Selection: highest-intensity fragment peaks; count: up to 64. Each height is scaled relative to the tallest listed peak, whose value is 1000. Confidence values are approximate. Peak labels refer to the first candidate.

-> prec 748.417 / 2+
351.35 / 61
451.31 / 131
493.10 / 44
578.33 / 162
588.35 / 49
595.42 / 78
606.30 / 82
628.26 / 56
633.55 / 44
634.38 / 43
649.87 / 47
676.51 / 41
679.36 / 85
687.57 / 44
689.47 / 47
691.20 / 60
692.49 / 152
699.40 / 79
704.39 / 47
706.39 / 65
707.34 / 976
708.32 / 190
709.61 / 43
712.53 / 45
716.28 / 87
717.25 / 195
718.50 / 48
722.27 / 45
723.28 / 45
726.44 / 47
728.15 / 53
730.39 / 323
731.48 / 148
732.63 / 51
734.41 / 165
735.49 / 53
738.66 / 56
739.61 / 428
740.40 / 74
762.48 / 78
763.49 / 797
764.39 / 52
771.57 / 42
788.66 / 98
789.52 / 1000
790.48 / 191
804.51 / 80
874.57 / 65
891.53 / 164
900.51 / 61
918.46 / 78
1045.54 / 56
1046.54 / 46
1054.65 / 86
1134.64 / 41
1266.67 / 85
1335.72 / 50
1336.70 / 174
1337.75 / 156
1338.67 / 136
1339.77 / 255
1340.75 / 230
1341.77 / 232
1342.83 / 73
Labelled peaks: 451.31 -> y1 +K[TMTpro]; 595.42 -> y3 +GS; 692.49 -> y4 +P; 789.52 -> y5 +P; 918.46 -> y6 +E; 1134.64 -> y8 +SE; 578.33 -> b3 +[TMTpro]-GSE; 707.34 -> b4 +E; 804.51 -> b5 +P; 1045.54 -> b8 +PGS; 771.57 -> y5-H2O; 900.51 -> y6-H2O; 689.47 -> b4-H2O; 679.36 -> a4; 739.61 -> prec-H2O++; 708.32 -> b4 isotope; 790.48 -> y5 isotope; 1046.54 -> b8 isotope
Shortlist:
1. [TMTpro]-GSEEPPGSK[TMTpro], probability 0.99
Modifications: a TMTpro tag on the N-terminus and a TMTpro tag on K9 | Elemental formula: C52[13C]14H108N12[15N]4O22 | Calculated monoisotopic mass: 1494.8175 Da | Cleavages seen: 6 of 8 | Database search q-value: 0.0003 | Protein match: Hamartin (TSC1, Q92574) | Location: 443-451 | Organism: Homo sapiens | Observed mass: 1494.819 Da

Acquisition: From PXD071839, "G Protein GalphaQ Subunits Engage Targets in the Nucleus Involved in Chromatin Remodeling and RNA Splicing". Sample: Homo sapiens. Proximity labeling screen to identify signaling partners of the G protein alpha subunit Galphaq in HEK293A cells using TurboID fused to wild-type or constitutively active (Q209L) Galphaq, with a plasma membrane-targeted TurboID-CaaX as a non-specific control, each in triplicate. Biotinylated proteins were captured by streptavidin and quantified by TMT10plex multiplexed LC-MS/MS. Recorded for this sample: strain: HEK293A; material: cells; extract: streptavidin pulldown of biotinylated proteins; multiplexed conditions: Galphaq(Q209L)-TurboID, Galphaq(wild type)-TurboID, TurboID-CaaX control. Peptides were generated by digestion with trypsin. How were the spectra acquired? On Orbitrap Fusion, using CID. The fragment scans are low resolution (about ±0.5 m/z).